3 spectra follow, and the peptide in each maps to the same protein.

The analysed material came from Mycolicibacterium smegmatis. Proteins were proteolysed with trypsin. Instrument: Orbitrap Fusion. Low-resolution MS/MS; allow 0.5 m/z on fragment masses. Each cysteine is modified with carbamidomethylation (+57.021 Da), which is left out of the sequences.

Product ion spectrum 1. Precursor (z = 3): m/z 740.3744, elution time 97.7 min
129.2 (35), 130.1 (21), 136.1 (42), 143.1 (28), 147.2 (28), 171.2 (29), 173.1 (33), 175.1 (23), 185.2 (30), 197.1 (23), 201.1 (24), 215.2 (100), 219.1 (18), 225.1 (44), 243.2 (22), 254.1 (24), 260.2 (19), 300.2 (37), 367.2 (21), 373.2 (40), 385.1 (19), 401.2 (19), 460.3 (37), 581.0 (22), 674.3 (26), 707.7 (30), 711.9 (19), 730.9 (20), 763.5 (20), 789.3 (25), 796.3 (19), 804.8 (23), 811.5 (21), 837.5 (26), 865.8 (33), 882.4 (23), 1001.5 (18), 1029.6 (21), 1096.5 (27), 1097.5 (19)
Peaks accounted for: [(215.2, "a2"), (225.1, "b2-H2O"), (373.2, "y3"), (460.3, "y4"), (300.2, "b3"), (129.2, "y1-H2O"), (147.2, "y1"), (674.3, "y6"), (789.3, "y14++"), (882.4, "y8"), (243.2, "b2"), (581.0, "y10++"), (811.5, "y7"), (1029.6, "y9")]
Leading candidate: ELGLETVGFLMM(+15.99)AHTISPEK - 0.85 / ELGLETVGFLM(+15.99)MAHTISPEK - 0.10

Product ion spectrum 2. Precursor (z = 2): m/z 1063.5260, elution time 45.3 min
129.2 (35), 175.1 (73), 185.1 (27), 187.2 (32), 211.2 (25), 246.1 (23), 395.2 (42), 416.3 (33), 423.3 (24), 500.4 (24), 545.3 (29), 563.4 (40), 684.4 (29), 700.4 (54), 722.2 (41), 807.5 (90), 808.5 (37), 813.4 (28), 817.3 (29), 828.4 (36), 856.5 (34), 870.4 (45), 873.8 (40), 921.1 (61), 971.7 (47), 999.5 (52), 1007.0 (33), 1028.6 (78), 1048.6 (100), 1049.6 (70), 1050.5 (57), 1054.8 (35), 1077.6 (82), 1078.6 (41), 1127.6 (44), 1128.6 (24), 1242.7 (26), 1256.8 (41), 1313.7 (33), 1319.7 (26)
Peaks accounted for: [(1028.6, "y9"), (175.1, "y1"), (921.1, "y16++"), (700.4, "y6"), (999.5, "b9"), (971.7, "y17++"), (1127.6, "y10"), (395.2, "a4"), (722.2, "y13++"), (563.4, "y5"), (828.4, "y7"), (1054.8, "prec-H2O++"), (416.3, "y4"), (1313.7, "y12"), (1007.0, "y18++"), (545.3, "y5-H2O"), (684.4, "b6"), (813.4, "b7"), (185.1, "b2"), (1242.7, "y11"), (423.3, "b4"), (500.4, "b9++"), (1128.6, "y10 isotope"), (246.1, "y2")]
Leading candidate: IATHCTEADVSIQHFGLAR - 0.99

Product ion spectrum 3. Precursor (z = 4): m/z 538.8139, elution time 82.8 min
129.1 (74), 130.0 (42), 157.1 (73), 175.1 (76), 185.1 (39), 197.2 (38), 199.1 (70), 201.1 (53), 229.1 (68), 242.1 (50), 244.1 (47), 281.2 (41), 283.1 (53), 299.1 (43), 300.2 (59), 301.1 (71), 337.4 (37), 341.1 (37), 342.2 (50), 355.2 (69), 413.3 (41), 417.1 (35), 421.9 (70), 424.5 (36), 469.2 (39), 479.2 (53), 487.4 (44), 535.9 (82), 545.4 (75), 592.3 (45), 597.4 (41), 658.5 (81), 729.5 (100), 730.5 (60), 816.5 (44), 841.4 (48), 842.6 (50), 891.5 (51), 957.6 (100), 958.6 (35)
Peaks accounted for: [(957.6, "y8"), (729.5, "y6"), (535.9, "y9++"), (658.5, "y5"), (175.1, "y1"), (545.4, "y4"), (157.1, "y1-H2O"), (355.2, "b3"), (730.5, "y6 isotope"), (242.1, "b2"), (842.6, "y7"), (841.4, "b8"), (592.3, "y10++"), (597.4, "b6"), (958.6, "y8 isotope")]
Leading candidate: KLIGGQEDQLIDIALEIKR - 0.99

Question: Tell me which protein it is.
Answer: 4-hydroxy-2-oxovalerate aldolase 2 (bphI-2, A0R4S6).

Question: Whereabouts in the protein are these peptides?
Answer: IATHCTEADVSIQHFGLAR (115-133), ELGLETVGFLMMAHTISPEK (134-153), KLIGGQEDQLIDIALEIKR (323-341).

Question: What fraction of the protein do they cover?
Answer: Covered: 58 of 349 residues = 17%.